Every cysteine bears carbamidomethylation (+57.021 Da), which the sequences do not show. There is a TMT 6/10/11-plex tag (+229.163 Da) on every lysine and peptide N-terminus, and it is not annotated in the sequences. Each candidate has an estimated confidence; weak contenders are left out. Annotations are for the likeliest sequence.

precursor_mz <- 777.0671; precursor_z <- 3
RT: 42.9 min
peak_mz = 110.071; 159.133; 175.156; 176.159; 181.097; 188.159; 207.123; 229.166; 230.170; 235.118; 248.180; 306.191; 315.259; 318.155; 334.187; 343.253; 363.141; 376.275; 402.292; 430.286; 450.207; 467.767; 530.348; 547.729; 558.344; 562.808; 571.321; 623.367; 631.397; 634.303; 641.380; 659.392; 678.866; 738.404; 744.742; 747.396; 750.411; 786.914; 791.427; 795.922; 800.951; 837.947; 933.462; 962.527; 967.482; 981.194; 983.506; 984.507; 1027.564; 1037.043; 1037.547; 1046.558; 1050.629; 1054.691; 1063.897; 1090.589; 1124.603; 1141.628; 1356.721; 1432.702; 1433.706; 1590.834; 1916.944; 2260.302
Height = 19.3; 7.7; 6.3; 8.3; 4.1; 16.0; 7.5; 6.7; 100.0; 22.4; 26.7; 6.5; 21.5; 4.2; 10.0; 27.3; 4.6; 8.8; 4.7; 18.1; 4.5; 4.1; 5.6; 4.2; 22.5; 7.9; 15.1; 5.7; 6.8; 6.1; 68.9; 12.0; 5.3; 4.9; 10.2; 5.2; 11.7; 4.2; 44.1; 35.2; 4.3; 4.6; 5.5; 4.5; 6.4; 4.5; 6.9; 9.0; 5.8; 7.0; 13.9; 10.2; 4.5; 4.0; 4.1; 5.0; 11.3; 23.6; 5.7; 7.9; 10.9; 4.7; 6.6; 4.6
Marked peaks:
230.170,cleaved tag
641.380,b4-H3PO4
791.427,y5
795.922,y12++
343.253,b1
1141.628,y8
558.344,b3
235.118,internal-PH
315.259,a1
110.071,immonium H
430.286,b2
571.321,y8++
1124.603,y8-NH3
376.275,y1
562.808,y8-NH3++
207.123,internal-PH-CO
634.303,b9-H2O++
1356.721,y10
530.348,a3
678.866,y10++
747.396,y11++
1090.589,b8-H3PO4
402.292,a2
1590.834,y12
450.207,internal-PHSQ
962.527,b7-H3PO4
786.914,y12-H2O++
Peptide candidates: {"LSQT[Phospho]PHSQPPRPGTCK": "very strong"}
Mods: phosphorylation on T4
Calculated monoisotopic mass: 2328.1815 Da
Precursor error: -0.9 ppm
Bonds covered: 9 of 15
Taxon: Homo sapiens
Order not shown by the fragments: S7-Q8, P9-R11, P12-C15

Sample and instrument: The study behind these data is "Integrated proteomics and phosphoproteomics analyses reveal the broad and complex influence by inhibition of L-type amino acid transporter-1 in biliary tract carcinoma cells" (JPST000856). The analysed material came from Homo sapiens. The protease here was trypsin. Data were collected on Q Exactive.